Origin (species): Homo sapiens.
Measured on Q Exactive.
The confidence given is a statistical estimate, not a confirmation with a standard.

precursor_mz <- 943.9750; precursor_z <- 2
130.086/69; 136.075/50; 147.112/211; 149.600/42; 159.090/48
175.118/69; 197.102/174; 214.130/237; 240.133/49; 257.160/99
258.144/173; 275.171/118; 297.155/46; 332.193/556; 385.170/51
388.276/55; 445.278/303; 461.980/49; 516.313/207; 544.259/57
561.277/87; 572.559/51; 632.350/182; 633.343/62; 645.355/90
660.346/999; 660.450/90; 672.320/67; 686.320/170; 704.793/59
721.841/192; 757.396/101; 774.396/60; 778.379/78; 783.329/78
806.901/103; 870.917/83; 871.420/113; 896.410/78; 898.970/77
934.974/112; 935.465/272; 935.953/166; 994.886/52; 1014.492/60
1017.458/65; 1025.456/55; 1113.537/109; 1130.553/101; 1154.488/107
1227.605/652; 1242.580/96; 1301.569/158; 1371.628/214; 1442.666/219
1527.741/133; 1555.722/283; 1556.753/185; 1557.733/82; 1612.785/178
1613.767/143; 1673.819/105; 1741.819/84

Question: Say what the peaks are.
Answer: 147.112 y1 +K, 275.171 y2 +Q, 332.193 y3 +G, 445.278 y4 +L, 516.313 y5 +A, 645.355 y6 +E, 774.396 y7 +E, 1130.553 y10 +PC[Carbamidomethyl]V, 1227.605 y11 +P, 1673.819 y15, 214.130 b2 +GR, 561.277 b5 +PYS, 660.346 b6 +V, 757.396 b7 +P, 1014.492 b9 +PC[Carbamidomethyl], 1113.537 b10 +V, 1242.580 b11 +E, 1371.628 b12 +E, 686.320 b12²⁺, 1442.666 b13 +A, 721.841 b13²⁺, 778.379 b14²⁺ +L, 1612.785 b15 +G, 806.901 b15²⁺, 870.917 b16²⁺ +Q, 130.086 y1-NH3, 257.160 y2-H2O, 258.144 y2-NH3, 197.102 b2-NH3, 544.259 b5-NH3, 632.350 a6, 934.974 precursor-H2O²⁺, 935.465 precursor-NH3²⁺, 136.075 immonium Y, 633.343 a6 M+1, 871.420 b16²⁺ M+1, 935.953 precursor-NH3²⁺ M+1, 1613.767 b15 M+1

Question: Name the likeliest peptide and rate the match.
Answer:
1. GRPYSVPPC[Carbamidomethyl]VEEALGQK 0.99

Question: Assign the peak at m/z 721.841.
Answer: The ion b13²⁺ gives the peak at m/z 721.841; it corresponds to the first 13 residues (GRPYSVPPCVEEA), charge 2+.

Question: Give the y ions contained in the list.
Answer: y1, y2, y3, y4, y5, y6, y7, y10, y11 and y15.

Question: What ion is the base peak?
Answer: The identity of the m/z 660.346 peak is b6: the first 6 residues (GRPYSV), charge 1+.

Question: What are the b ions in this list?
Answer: b2, b5, b6, b7, b9, b10, b11, b12, b13, b14, b15 and b16.